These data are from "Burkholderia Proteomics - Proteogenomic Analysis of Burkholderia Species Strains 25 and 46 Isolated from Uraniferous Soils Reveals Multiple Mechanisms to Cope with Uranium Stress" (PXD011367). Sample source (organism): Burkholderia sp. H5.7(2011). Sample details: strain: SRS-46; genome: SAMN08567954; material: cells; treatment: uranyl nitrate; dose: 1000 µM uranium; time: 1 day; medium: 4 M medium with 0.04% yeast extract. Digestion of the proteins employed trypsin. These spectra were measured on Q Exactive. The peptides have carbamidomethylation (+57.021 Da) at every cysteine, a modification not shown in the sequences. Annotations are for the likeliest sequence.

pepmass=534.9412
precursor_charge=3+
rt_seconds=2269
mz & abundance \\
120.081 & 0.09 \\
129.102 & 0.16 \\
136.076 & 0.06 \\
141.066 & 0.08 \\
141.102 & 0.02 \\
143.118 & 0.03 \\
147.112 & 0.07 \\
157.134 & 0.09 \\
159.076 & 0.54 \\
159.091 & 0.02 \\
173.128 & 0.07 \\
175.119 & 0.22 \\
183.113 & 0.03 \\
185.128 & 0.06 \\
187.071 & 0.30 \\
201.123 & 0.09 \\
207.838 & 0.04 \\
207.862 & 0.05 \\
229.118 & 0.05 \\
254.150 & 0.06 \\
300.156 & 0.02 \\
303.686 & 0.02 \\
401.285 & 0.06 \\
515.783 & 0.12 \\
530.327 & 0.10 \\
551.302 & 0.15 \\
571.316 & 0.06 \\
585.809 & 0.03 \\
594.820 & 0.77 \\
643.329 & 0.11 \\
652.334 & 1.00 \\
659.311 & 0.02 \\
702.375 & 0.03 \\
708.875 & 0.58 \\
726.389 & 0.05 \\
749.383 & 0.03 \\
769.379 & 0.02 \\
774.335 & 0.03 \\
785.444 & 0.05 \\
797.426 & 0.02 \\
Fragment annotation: 652.334 [y12^2]; 594.820 [y11^2]; 708.875 [y13^2]; 159.076 [a2]; 187.071 [b2]; 175.119 [y1]; 551.302 [y10^2]; 515.783 [y9^2]; 643.329 [y12-H2O^2]; 530.327 [y4]; 201.123 [int(LD-CO)]; 157.134 [int(AL-CO)]; 401.285 [y3]; 185.128 [int(AL)]; 229.118 [int(LD)]; 585.809 [y11-H2O^2]; 702.375 [y6]; 300.156 [b3]
ID: DALDSAATRGDELLR - 0.99
Matched intensity: 80% | Cleavages seen: 9 of 14 | Order not fixed by the main ion series: D1-A2, A7-R9, G10-D11